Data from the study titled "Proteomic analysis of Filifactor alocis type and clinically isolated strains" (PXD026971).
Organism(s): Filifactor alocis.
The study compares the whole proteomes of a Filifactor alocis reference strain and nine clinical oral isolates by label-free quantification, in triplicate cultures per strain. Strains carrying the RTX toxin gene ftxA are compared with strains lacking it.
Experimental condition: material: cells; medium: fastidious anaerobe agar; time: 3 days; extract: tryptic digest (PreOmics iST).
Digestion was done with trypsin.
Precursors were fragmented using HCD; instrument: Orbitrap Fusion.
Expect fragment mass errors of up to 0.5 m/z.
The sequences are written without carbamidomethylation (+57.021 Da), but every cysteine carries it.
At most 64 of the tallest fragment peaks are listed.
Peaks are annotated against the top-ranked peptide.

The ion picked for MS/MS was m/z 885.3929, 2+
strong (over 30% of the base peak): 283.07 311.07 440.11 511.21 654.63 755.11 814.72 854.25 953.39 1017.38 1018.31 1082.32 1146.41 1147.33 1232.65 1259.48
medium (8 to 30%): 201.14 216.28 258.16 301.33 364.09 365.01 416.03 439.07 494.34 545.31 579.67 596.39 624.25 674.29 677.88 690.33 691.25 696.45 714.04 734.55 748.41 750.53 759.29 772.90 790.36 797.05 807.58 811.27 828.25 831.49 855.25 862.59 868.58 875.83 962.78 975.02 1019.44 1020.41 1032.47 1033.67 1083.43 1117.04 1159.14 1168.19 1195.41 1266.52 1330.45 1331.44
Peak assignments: {"755.11": "y6", "854.25": "y7", "1017.38": "y8", "1146.41": "y9", "1259.48": "y10", "1330.45": "y11", "311.07": "b2", "440.11": "b3", "511.21": "b4", "624.25": "b5", "201.14": "y2-NH3", "283.07": "a2", "855.25": "y7 iso1", "1147.33": "y9 iso1"}
Candidates:
- FYEAIEYVNM(+15.99)EM(+15.99)AK	almost certain, 99%
PTMs: oxidation on M10 and oxidation on M12
Chemical formula: C79H116N16O26S2
Calculated mass: 1768.7688 Da
Error: +1.4 ppm
Share of listed intensity explained: 35%
Cleavages seen: 7 of 13
Source protein: Arginine biosynthesis bifunctional protein ArgJ (argJ, D6GTX8)
Taxon: Filifactor alocis